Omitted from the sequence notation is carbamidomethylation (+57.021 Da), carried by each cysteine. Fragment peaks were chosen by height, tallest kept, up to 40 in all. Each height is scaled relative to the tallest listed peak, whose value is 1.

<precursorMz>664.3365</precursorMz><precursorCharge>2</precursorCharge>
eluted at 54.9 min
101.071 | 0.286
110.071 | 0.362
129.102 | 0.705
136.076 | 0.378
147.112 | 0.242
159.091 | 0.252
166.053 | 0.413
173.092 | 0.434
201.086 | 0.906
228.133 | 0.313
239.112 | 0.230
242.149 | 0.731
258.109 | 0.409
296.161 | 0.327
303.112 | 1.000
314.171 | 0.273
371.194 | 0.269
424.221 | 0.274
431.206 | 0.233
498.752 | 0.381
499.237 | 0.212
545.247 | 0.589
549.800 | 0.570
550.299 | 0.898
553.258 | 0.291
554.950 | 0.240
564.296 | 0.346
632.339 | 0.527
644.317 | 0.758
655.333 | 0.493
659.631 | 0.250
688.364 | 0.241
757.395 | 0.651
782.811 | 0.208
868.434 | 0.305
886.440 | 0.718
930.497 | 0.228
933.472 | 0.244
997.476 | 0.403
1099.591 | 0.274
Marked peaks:
- 101.07: imm Q
- 110.07: imm H
- 166.05: y1
- 173.09: a2
- 201.09: b2
- 239.11: y2-CH4SO
- 242.15: internal LQ
- 258.11: internal QE
- 296.16: b3-H2O
- 303.11: y2
- 314.17: b3
- 371.19: internal LQE
- 424.22: b4-H2O
- 431.21: y3
- 498.75: y8-H2O^2+
- 499.24: y8-NH3^2+
- 545.25: y4
- 553.26: b5-H2O
- 564.30: y9^2+
- 632.34: precursor-CH4SO^2+
- 644.32: y5
- 655.33: precursor-H2O^2+
- 757.40: y6
- 868.43: y7-H2O
- 886.44: y7
- 997.48: y8-NH3
Best candidate: EALQELVNKHM[+15.9949] 99%
Chemical formula: C56H94N16O19S
Calculated mass: 1326.6602 Da
Share of listed intensity explained: 70%
Backbone bonds with an ion: 9 of 10
Protein match: Thioredoxin (BATR1942_12010, A0ABM5LZH4)
Position in protein: 94-104
Taxon: Bacillus atrophaeus
Observed mass: 1326.658 Da
Order not fixed by the main ion series: E1-A2

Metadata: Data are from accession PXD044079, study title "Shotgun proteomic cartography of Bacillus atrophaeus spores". organism=Bacillus atrophaeus ATCC 9372. Experimental condition: strain: ATCC 9372; material: spores; extract: SDS-PAGE single band, trypsin digest. Digestion was done with trypsin. For these measurements the instrument was Q Exactive HF.